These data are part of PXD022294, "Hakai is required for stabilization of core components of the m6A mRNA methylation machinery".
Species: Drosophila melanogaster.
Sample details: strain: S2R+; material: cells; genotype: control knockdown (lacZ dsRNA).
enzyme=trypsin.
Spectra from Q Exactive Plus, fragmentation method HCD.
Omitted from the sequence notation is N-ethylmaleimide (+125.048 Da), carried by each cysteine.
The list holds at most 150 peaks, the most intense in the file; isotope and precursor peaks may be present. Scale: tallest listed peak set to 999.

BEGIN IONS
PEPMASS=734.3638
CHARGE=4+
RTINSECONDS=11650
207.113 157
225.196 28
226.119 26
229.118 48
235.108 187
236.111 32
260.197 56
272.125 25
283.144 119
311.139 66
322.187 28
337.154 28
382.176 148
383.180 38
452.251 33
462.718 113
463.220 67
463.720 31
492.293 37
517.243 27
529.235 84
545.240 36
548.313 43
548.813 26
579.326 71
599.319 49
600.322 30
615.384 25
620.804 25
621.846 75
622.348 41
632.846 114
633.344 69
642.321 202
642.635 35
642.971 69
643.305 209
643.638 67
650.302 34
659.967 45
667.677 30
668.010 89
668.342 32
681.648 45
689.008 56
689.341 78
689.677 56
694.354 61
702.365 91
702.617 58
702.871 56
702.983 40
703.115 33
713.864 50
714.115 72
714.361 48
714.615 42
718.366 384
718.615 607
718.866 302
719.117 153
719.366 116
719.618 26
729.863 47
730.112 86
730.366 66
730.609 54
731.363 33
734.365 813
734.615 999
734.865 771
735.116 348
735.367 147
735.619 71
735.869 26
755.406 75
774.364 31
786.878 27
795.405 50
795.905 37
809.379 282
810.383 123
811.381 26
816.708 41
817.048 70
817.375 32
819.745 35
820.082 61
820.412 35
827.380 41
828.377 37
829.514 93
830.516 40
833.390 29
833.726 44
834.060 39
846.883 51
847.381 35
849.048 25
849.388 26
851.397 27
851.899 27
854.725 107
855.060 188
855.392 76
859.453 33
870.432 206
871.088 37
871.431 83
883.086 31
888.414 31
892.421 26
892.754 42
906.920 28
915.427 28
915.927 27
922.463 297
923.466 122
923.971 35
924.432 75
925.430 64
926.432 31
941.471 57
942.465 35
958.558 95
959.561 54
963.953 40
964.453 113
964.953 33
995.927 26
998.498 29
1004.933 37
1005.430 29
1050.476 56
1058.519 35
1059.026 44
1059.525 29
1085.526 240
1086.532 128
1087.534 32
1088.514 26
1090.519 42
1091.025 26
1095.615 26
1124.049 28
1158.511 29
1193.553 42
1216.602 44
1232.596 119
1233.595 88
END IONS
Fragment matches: 734.615 precursor^4 M+1, 734.365 precursor^4, 734.865 precursor^4 M+2, 718.615 precursor-CH4SO^4 M+1, 718.366 precursor-CH4SO^4, 735.116 precursor^4 M+3, 718.866 precursor-CH4SO^4 M+2, 870.432 b7, 642.321 b5, 855.060 b21^3 M+1, 719.117 precursor-CH4SO^4 M+3, 854.725 b21^3, 958.558 y8, 829.514 y7, 730.112 precursor-NH3^4, 529.235 b4, 871.431 b7 M+1, 689.341 y17^3 M+1, 855.392 b21^3 M+2, 755.406 b6, 621.846 y10^2, 817.048 b20^3 M+1, 730.366 precursor-NH3^4 M+1, 941.471 b8, 689.677 y17^3 M+2, 689.008 y17^3, 260.197 y2, 959.561 y8 M+1, 846.883 b14^2, 795.405 y13^2, 729.863 precursor-H2O^4, 1059.026 y18-CH4SO^2 M+1, 548.313 y9^2, 1090.519 y18^2, 892.754 b22^3 M+1, 622.348 y10^2 M+1, 816.708 b20^3, 830.516 y7 M+1, 795.905 y13^2 M+1, 847.381 b14^2 M+1, 1058.519 y18-CH4SO^2, 859.453 y14^2, 817.375 b20^3 M+2, 1059.525 y18-CH4SO^2 M+2, 1088.514 b9, 548.813 y9^2 M+1, 1095.615 y9, 1091.025 y18^2 M+1, 892.421 b22^3, 615.384 y5
Candidate: REENLIDAM(ox)EKAM(ox)EFHETLQNLLK
Reliability: 99%
Molecular formula: C125H204N34O43S2 | Calculated mass: 2933.4263 Da | Precursor error: -0.1 ppm | Share of listed intensity explained: 53% | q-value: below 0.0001 | Source protein: Short stop, isoform H (shot, A1Z9J3) | Protein positions: 7409-7432 | Measured neutral mass: 2933.426 Da | Order not fixed by the main ion series: R1-N4, A12-E14, T18-L19, L23-K24
Another precursor seems to contribute: AYFYLDDSGIFR [z=2] - 235.108 b2, 322.187 y2, 382.176 b3, 492.293 y4, 545.240 b4, 579.326 y5, 694.354 y6, 809.379 y7, 922.463 y8, 1085.526 y9, 1232.596 y10